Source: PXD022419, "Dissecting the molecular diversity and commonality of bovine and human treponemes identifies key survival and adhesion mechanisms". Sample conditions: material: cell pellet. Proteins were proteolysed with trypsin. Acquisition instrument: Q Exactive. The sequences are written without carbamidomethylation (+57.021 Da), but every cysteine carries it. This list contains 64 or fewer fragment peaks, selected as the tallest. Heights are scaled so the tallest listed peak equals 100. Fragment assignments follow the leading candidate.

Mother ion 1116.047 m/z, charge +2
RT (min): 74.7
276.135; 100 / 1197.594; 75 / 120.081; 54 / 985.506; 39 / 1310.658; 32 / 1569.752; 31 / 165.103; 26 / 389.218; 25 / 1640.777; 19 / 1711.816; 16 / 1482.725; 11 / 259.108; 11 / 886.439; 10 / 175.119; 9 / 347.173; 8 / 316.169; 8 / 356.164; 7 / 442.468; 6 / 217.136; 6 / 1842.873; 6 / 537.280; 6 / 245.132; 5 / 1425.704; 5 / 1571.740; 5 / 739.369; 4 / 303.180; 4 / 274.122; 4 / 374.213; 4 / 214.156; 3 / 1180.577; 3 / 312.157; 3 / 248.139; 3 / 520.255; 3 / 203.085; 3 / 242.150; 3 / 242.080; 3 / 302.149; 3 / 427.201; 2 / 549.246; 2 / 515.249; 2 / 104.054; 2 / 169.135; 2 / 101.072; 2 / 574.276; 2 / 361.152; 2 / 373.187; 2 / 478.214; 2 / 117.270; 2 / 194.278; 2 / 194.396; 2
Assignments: {"101.07": "immonium Q", "104.05": "immonium M", "120.08": "immonium F", "175.12": "y1", "203.09": "MA internal", "214.16": "QI-CO internal", "217.14": "IM-CO internal", "242.15": "QI internal", "245.13": "IM internal", "248.14": "a2", "259.11": "b2-NH3", "274.12": "MAA internal", "276.14": "b2", "303.18": "y3", "312.16": "PDV internal", "316.17": "IMA internal", "361.15": "MAAS internal", "373.19": "QIM internal", "374.21": "y4", "389.22": "b3", "520.26": "b4", "537.28": "y5", "574.28": "b5-NH3", "739.37": "y7", "886.44": "y8", "985.51": "y9", "1180.58": "y11-NH3", "1197.59": "y11", "1310.66": "y12", "1425.70": "y13", "1482.73": "y14", "1569.75": "y15", "1640.78": "y16", "1711.82": "y17", "1842.87": "y18"}
Best match: FQIMAASGDIPDVFTTYAGAR
Estimated probability: 0.99
Calculated mass: 2230.0729 Da
Share of listed intensity explained: 88%
Protein match: Multiple sugar transport system substrate-binding protein (HMPREF9195_01391, A0AA87NRL8)
Protein positions: 83-103